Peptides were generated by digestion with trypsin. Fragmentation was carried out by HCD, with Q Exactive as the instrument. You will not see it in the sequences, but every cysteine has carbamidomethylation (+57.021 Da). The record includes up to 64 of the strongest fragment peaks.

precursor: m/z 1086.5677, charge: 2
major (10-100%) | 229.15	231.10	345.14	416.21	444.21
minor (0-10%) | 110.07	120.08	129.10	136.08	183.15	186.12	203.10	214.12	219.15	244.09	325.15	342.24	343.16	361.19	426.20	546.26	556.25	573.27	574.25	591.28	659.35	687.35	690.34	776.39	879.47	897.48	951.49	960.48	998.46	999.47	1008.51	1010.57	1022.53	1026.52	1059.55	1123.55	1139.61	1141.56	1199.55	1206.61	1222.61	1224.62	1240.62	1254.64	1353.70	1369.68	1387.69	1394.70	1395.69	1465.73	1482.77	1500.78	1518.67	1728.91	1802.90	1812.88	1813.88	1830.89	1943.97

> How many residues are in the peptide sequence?
19 residues.

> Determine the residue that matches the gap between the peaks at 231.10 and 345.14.
Measured gap 114.04 versus residue mass 114.04: a match to asparagine (N).

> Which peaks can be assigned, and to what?
imm(H) 110.07 | imm(F) 120.08 | imm(Y) 136.08 | int(NV-CO) 186.12 | a2+ 203.10 | int(NV) 214.12 | y2+ 229.15 | b2+ 231.10 | int(EN) 244.09 | int(ENV-H2O) 325.15 | y3+ 342.24 | int(ENV) 343.16 | b3+ 345.14 | int(NVF) 361.19 | a4+ 416.21 | b4-H2O+ 426.20 | b4+ 444.21 | b5-H2O+ 573.27 | b5-NH3+ 574.25 | b5+ 591.28 | b6+ 690.34 | y8-H2O+ 897.48 | y9-H2O+ 1010.57 | b11-NH3+ 1240.62 | b12+ 1394.70 | b12+ isotope 1395.69 | b13+ 1465.73 | y13+ 1482.77 | y15+ 1728.91 | a16+ 1802.90 | b16-H2O+ 1812.88 | b16-H2O+ isotope 1813.88 | b16+ 1830.89 | b17+ 1943.97

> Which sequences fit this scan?
TENVFVDEPLIHATTYIPL
P(correct): 99%

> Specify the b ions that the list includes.
b2, b3, b4, b5, b6, b12, b13, b16 and b17.

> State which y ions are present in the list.
y2, y3, y13 and y15.

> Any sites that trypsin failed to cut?
No site was missed.